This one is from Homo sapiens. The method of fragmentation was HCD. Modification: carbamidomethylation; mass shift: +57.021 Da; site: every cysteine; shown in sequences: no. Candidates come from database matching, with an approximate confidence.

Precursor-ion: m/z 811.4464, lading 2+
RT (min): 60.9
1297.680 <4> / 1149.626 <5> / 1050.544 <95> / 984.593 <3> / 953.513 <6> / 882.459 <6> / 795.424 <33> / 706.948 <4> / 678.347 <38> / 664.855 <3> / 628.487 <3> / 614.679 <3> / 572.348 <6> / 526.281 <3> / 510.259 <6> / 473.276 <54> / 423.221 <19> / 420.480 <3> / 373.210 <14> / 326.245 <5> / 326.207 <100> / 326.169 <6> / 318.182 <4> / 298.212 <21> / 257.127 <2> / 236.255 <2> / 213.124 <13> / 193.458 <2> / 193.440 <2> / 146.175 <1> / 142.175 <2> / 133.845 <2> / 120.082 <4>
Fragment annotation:
y3: 373.21
y7: 795.42
y8: 882.46
y10: 1050.54
y11: 1149.63
b2: 213.12
b3: 326.21
b4: 473.28
b5: 572.35
a3: 298.21
int. GLF: 318.18
int. PLD: 326.17
int. PPLD: 423.22
F immonium: 120.08
Rank 1: [Acetyl]-IGLFVPASPPLDPEK
Est. probability: 0.99
Calculated mass: 1620.8763 Da | Cleavages seen: 7 of 14 | Precursor neutral mass: 1620.878 Da | Order taken from the database: I1-G2, P6-A7, P9-D12, P13-K15